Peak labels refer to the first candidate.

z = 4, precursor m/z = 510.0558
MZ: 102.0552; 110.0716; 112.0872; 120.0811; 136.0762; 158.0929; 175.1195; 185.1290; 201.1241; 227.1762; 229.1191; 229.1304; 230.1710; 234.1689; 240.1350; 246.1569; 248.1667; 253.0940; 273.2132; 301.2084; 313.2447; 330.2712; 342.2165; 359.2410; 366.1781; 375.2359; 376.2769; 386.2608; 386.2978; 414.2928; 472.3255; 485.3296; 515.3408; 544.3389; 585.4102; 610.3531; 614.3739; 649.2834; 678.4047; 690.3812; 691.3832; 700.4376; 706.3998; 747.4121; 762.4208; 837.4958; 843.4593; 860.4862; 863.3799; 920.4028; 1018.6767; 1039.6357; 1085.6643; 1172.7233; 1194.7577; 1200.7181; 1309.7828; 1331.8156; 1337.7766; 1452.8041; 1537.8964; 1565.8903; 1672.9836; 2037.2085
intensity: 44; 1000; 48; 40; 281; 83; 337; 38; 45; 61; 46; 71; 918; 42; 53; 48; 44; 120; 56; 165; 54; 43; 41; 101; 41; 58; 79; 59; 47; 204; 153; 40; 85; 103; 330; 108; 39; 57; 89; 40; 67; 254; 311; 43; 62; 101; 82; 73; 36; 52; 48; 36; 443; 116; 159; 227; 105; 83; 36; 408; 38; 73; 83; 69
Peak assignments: y1 +R at 175.1195, y2 +A at 246.1569, y3 +L at 359.2410, y4 +L at 472.3255, y5 +L at 585.4102, y6 +D at 700.4376, y7 +H at 837.4958, y8 +K[+229.1629] at 1194.7577, y9 +H at 1331.8156, b1 +[+229.1629]-A at 301.2084, b2 +L at 414.2928, b4 +EY at 706.3998, b5 +H at 843.4593, b6 +K[+229.1629] at 1200.7181, b7 +H at 1337.7766, b8 +D at 1452.8041, b9 +L at 1565.8903, y1-17 at 158.0929, y2-17 at 229.1304, y3-17 at 342.2165, y12-17(2+) at 860.4862, a1 at 273.2132, a2 at 386.2978, a3 at 515.3408, a4 at 678.4047, a6 at 1172.7233, a7 at 1309.7828, a9 at 1537.8964, p at 2037.2085, int. LA at 185.1290, int. DL-28 at 201.1241, int. LL at 227.1762, int. DL at 229.1191, int. HD at 253.0940, int. HDL at 366.1781, int. K[+229.1629]HD at 610.3531, int. HK[+229.1629]HD at 747.4121, imm E at 102.0552, imm H at 110.0716, imm R-17 at 112.0872, imm Y at 136.0762, whole tag at 230.1710
Top candidate: [+229.1629]-ALEYHK[+229.1629]HDLLLAR - firm, 99%
PTMs: a TMT 6/10/11-plex tag on the N-terminus and a TMT 6/10/11-plex tag on K6 | Formula: C88[13C]8H155N23[15N]2O23 | Theoretical neutral mass: 2036.1937 Da | Bonds covered: 11 of 12 | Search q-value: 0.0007 | Protein match: G-protein-signaling modulator 1 (GPSM1, Q86YR5) | Protein's organism: Homo sapiens

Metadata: Species sampled: Homo sapiens. Sample conditions: strain: iPSC line with NKX2-1 GFP and SFTPC tdTomato reporters; material: iPSC-derived alveolar epithelial type 2 cells; genotype: doxycycline-inducible KRAS G12D in AAVS1; extract: whole proteome; tmt mix: doxycycline vs vehicle. Digestion: trypsin. Analysis was carried out on Q Exactive HF-X. These are deconvoluted peaks, so an ion of higher charge, the precursor included, can appear at its 1+ m/z.